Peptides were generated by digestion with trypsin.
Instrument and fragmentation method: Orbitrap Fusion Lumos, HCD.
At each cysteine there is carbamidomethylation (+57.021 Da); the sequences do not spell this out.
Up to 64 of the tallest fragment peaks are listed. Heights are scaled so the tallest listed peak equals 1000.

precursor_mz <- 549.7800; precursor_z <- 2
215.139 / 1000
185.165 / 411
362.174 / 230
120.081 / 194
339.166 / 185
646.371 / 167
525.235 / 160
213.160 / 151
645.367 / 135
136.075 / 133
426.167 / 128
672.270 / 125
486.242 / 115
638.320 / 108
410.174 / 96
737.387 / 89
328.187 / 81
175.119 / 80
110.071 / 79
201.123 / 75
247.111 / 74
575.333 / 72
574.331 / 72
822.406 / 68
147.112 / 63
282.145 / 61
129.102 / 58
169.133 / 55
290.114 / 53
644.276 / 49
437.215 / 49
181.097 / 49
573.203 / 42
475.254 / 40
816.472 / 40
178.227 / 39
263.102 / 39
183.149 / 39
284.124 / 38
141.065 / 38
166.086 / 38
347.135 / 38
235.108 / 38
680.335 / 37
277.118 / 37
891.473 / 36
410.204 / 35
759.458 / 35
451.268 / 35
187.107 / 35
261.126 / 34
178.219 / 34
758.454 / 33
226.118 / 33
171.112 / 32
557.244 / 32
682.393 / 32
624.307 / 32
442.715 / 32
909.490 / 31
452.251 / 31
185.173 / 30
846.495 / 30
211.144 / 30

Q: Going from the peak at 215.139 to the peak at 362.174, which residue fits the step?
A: Difference 147.035, in line with methionine (M) with oxidation (residue mass 147.035).

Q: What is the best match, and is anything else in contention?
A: LVDFYVM[Oxidation]PV
Conf.: secure, 99%

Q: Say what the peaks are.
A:
215.139: y2 +PV
362.174: y3 +M[Oxidation]
624.307: y5 +YV
213.160: b2 +LV
328.187: b3 +D
475.254: b4 +F
638.320: b5 +Y
737.387: b6 +V
822.406: y7-CH4SO
185.165: a2
235.108: int. DF-CO
247.111: int. VM[Oxidation]
263.102: int. DF
410.174: int. YVM[Oxidation]
426.167: int. DFY
525.235: int. VDFY
557.244: int. FYVM[Oxidation]
120.081: imm. F
136.075: imm. Y

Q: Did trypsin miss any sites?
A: No missed sites.